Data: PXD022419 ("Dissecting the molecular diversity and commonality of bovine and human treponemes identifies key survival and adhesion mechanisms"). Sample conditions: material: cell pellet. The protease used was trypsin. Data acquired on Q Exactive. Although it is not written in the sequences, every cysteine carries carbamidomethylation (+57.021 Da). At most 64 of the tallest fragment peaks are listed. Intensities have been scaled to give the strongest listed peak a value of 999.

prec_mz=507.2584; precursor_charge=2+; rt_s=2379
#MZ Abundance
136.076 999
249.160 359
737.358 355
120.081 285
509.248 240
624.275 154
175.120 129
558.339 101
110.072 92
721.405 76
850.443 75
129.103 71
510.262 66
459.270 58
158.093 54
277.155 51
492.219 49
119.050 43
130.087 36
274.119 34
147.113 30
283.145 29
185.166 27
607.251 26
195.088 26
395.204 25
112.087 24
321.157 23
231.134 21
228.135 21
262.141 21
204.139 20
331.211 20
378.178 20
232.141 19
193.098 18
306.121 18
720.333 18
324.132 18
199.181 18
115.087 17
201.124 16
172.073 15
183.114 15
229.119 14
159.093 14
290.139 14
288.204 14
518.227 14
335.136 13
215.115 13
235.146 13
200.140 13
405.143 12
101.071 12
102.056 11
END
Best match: YLLDNGYR (99%)
Elemental formula: C46H68N12O14; Calculated monoisotopic mass: 1012.4978 Da; Backbone bonds with an ion: 6 of 7; Protein match: Lipoprotein (HMPREF9195_00177, A0AA87TG25); Neutral mass: 1012.502 Da; Order taken from the database: G6-Y7
What each peak is: 136.076 is Imm-Y, 249.160 is a2, 737.358 is y6, 509.248 is y4, 624.275 is y5, 175.120 is y1, 850.443 is y7, 158.093 is y1-17, 277.155 is b2, 492.219 is y4-17, 607.251 is y5-17, 395.204 is y3, 112.087 is Imm-R-17, 321.157 is y2-17, 378.178 is y3-17, 720.333 is y6-17, 201.124 is int. LD-28, 172.073 is int. NG, 229.119 is int. LD, 335.136 is int. NGY